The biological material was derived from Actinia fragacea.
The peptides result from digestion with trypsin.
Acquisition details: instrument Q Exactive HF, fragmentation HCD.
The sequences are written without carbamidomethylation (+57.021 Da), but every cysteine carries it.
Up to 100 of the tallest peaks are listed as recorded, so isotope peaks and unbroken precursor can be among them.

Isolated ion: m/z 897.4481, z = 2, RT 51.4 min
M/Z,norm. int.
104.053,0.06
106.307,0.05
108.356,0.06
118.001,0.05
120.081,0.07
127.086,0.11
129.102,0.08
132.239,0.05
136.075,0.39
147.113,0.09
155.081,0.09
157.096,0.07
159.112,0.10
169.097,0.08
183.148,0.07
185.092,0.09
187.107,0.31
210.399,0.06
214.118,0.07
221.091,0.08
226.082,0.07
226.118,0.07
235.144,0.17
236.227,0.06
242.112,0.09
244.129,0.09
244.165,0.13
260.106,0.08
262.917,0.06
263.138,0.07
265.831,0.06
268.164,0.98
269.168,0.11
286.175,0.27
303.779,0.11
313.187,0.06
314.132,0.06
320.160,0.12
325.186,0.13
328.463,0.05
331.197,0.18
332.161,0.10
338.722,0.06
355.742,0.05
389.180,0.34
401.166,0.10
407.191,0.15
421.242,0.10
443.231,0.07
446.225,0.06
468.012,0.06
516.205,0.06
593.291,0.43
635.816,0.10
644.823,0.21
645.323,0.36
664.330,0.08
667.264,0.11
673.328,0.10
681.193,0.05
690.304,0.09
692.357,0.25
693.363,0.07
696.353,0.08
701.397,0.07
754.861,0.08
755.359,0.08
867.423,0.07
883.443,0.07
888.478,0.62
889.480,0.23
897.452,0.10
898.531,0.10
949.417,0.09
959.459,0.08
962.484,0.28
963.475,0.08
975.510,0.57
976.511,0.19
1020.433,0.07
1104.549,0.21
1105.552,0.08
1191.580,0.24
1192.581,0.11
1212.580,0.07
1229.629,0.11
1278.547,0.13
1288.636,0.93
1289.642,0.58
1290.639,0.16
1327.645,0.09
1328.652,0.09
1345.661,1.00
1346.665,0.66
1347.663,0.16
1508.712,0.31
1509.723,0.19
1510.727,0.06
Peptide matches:
1. VSVYGPSESPVVFDSPK (99%)
Mods: none | Elemental formula: C82H124N18O27 | Matched intensity: 77% | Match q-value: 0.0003 | Protein: Protocadherin-like protein (LOC116305383, A0A6P8IZC5) | Protein positions: 970-986 | Termini: one end was not made by the enzyme
Matched peaks: 147.113 is y1; 244.165 is y2; 331.197 is y3; 446.225 is y4; 593.291 is y5; 692.357 is y6; 888.478 is y8; 975.510 is y9; 1104.549 is y10; 1191.580 is y11; 1288.636 is y12; 644.823 is y12++; 1345.661 is y13; 673.328 is y13++; 1508.712 is y14; 754.861 is y14++; 187.107 is b2; 286.175 is b3; 129.102 is y1-H2O; 313.187 is y3-H2O; 635.816 is y12-H2O++; 1327.645 is y13-H2O; 664.330 is y13-H2O++; 169.097 is b2-H2O; 268.164 is b3-H2O; 159.112 is a2; 897.452 is parent++; 127.086 is internal GP-CO; 155.081 is internal GP; 157.096 is internal PS-CO; 185.092 is internal PS; 221.091 is internal YG; 235.144 is internal VY-CO; 242.112 is internal GPS; 263.138 is internal VY; 314.132 is internal PSE; 320.160 is internal VYG; 401.166 is internal PSES; 407.191 is internal SVYG; 645.323 is internal PVVFDS; 120.081 is imm(F); 136.075 is imm(Y); 269.168 is b3-H2O isotope; 693.363 is y6 isotope; 755.359 is y14++ isotope; 889.480 is y8 isotope; 976.511 is y9 isotope; 1105.552 is y10 isotope; 1192.581 is y11 isotope; 1289.642 is y12 isotope; 1290.639 is y12 2nd isotope; 1328.652 is y13-H2O isotope; 1346.665 is y13 isotope; 1347.663 is y13 2nd isotope; 1509.723 is y14 isotope; 1510.727 is y14 2nd isotope